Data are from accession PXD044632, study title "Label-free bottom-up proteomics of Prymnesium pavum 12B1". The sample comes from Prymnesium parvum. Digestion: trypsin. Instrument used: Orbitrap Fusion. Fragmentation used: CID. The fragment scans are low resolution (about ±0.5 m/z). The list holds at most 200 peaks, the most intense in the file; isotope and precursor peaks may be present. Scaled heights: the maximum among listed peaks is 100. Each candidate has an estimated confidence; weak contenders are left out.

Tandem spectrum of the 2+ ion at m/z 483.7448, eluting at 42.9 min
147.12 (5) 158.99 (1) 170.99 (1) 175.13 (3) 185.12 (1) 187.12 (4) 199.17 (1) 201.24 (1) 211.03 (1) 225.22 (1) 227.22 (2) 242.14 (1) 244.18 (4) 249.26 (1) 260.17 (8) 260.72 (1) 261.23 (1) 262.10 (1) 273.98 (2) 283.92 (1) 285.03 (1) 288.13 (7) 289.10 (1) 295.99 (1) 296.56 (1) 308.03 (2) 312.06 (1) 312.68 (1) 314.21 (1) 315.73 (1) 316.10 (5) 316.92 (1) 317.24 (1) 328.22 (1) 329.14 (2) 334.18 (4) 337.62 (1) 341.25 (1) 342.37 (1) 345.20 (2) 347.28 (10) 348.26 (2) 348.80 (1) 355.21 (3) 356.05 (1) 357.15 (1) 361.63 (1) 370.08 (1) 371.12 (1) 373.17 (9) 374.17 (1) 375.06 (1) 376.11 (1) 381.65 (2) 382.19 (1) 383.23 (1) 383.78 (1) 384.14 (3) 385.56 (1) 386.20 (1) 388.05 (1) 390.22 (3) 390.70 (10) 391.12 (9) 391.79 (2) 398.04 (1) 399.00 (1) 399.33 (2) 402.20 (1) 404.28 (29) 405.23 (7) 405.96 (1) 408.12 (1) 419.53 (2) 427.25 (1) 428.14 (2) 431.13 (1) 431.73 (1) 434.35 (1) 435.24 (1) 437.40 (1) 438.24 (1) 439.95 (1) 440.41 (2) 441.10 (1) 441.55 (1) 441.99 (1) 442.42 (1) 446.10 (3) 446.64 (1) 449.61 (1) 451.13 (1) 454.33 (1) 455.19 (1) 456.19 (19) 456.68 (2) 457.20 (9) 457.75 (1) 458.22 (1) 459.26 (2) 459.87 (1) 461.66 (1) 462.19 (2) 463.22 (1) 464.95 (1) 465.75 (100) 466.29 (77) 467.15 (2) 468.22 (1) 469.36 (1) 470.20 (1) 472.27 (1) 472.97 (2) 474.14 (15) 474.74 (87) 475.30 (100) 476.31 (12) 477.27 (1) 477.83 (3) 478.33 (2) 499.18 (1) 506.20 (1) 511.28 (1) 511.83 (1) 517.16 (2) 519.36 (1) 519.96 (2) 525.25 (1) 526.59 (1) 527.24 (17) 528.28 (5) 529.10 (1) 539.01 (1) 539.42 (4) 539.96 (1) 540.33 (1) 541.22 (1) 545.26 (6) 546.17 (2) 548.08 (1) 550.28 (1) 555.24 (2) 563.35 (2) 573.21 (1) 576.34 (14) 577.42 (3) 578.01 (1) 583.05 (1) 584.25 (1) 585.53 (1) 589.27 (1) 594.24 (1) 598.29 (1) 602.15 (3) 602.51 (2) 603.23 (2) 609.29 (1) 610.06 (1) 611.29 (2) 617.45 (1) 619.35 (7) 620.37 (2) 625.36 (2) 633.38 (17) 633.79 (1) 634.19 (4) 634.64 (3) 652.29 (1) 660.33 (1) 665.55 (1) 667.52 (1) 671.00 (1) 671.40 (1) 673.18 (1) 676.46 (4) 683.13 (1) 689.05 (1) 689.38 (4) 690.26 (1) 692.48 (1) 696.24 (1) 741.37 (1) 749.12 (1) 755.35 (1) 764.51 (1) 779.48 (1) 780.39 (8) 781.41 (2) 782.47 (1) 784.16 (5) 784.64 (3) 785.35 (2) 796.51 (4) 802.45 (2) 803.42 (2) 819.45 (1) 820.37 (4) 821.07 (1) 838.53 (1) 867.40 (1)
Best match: EGFGTAGSLK (99%)
PTMs: none
Intensity explained: 44%
Cleavages seen: 8 of 9
Protein: Nucleotidyl transferase domain-containing protein (AB1Y20_008607, A0AB34ITQ4)
Position in protein: 84-93
Protein's organism: Prymnesium parvum
Measured neutral mass: 965.475 Da
Peak assignments:
- y5+, 475.30
- precursor-H2O++, 474.74
- y4+, 404.28
- y7+, 633.38
- b5-H2O+, 474.14
- y6+, 576.34
- y5+ iso1, 476.31
- y8++, 390.70
- y3+, 347.28
- b4-H2O+, 373.17
- b4+, 391.12
- y8+, 780.39
- y2+, 260.17
- y4+ iso1, 405.23
- b6-H2O+, 545.26
- b3-H2O+, 316.10
- y1+, 147.12
- b8-H2O+, 689.38
- b3+, 334.18
- b9+, 820.37
- b2+, 187.12
- y6+ iso1, 577.42
- y8+ iso1, 781.41
- b6-H2O+ iso1, 546.17
- b4-H2O+ iso1, 374.17
- b8-H2O+ iso1, 690.26